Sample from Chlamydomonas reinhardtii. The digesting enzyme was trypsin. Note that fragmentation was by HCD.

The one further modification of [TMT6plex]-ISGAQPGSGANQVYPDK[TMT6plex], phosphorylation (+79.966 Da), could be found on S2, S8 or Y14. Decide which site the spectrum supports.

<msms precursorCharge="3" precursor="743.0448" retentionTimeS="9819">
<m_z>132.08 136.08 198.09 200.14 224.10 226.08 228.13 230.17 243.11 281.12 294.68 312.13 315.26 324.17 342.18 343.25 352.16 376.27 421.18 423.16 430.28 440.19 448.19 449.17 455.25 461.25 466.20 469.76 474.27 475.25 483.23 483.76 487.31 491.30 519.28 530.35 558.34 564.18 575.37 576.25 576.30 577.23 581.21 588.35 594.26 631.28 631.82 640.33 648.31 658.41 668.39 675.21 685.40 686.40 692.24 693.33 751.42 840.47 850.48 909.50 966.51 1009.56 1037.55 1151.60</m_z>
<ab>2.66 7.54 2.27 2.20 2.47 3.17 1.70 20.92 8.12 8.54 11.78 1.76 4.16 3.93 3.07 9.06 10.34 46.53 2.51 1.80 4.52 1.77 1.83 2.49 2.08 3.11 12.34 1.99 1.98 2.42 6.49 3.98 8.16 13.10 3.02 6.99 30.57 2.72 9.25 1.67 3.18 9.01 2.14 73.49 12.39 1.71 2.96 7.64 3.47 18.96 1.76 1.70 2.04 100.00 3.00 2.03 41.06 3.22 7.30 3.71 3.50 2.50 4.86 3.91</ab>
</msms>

The modified site is S8, giving [TMT6plex]-ISGAQPGS[Phospho]GANQVYPDK[TMT6plex]. The ion evidence from b3+ at 487.31, b4+ at 558.34 and b5+ at 686.40 matches a modified S8 and not a modification on S2. Fits S8, not Y14: y4+ at 751.42 and y5+ at 850.48.

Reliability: 99%
Interpreted peaks:
136.08 Y immonium
200.14 internal-QV-CO
228.13 internal-QV
230.17 whole tag
243.11 internal-NQ
294.68 y3++
315.26 a1+
342.18 internal-NQV
343.25 b1+
376.27 y1+
430.28 b2+
474.27 y2-NH3+
487.31 b3+
491.30 y2+
530.35 a4+
558.34 b4+
564.18 internal-PGS[Phospho]GAN
588.35 y3+
658.41 a5+
668.39 b5-H2O+
686.40 b5+
751.42 y4+
840.47 b7+
850.48 y5+
909.50 b8-H3PO4+
966.51 b9-H3PO4+
1037.55 b10-H3PO4+
1151.60 b11-H3PO4+